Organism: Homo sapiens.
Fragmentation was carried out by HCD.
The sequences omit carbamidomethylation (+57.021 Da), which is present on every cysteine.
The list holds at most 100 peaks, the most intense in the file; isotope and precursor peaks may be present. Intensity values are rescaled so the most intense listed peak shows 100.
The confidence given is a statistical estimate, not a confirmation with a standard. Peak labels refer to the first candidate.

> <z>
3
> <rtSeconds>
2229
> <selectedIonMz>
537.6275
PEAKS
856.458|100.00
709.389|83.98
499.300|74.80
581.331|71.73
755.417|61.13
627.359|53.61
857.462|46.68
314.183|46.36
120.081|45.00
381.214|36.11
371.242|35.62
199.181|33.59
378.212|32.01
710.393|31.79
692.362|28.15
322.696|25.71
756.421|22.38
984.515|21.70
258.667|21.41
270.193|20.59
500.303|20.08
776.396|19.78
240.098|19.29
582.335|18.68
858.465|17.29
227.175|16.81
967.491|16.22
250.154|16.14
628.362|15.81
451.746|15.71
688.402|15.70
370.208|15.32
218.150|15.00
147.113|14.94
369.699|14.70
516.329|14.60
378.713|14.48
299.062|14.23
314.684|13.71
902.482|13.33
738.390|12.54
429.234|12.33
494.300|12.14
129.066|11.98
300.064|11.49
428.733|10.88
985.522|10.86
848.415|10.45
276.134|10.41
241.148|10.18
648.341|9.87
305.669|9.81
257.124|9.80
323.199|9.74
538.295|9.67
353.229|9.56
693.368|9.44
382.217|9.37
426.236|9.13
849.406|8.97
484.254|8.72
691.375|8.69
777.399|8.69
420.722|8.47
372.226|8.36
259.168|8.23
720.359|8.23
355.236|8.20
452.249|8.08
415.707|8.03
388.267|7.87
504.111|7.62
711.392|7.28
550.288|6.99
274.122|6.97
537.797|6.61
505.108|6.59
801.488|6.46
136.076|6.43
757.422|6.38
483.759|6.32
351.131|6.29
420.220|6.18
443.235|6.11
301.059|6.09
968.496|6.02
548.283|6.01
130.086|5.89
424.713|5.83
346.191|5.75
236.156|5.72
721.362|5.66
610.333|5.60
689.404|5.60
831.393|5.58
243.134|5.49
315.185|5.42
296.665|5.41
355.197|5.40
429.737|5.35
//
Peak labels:
120.081 → immonium F
130.086 → y1-NH3
136.076 → immonium Y
147.113 → y1
218.150 → y2
241.148 → b4-H2O²⁺
250.154 → b4²⁺
257.124 → int QQ
270.193 → b2
276.134 → int QF
305.669 → b5-NH3²⁺
314.183 → b5²⁺
314.684 → b5²⁺ 13C
315.185 → b5²⁺ 13C2
346.191 → y6-H2O²⁺
353.229 → b3-H2O
355.197 → y6²⁺
369.699 → b6-NH3²⁺
371.242 → b3
378.212 → b6²⁺
378.713 → b6²⁺ 13C
381.214 → y3
382.217 → y3 13C
420.220 → y7-NH3²⁺
428.733 → y7²⁺
443.235 → b7-NH3²⁺
451.746 → b7²⁺
452.249 → b7²⁺ 13C
483.759 → y8-H2O²⁺
484.254 → y8-NH3²⁺
494.300 → y4
499.300 → b4
500.303 → b4 13C
548.283 → y9-NH3²⁺
550.288 → b9-H2O²⁺
581.331 → y5
582.335 → y5 13C
610.333 → b5-NH3
627.359 → b5
628.362 → b5 13C
691.375 → y6-H2O
692.362 → y6-NH3
693.368 → y6-NH3 13C
709.389 → y6
710.393 → y6 13C
711.392 → y6 13C2
738.390 → b6-NH3
755.417 → b6
756.421 → b6 13C
757.422 → b6 13C2
856.458 → y7
857.462 → y7 13C
858.465 → y7 13C2
902.482 → b7
967.491 → y8-NH3
968.496 → y8-NH3 13C
984.515 → y8
985.522 → y8 13C
Top candidate: RITQQQFQSIYAK
Estimated probability: 0.99
Mods: none | Elemental formula: C72H115N21O21 | Calculated monoisotopic mass: 1609.8576 Da | Error: +1.9 ppm | Share of listed intensity explained: 74% | Bond coverage: 11 of 12 | Taxon: Homo sapiens | Order not shown by the fragments: R1-I2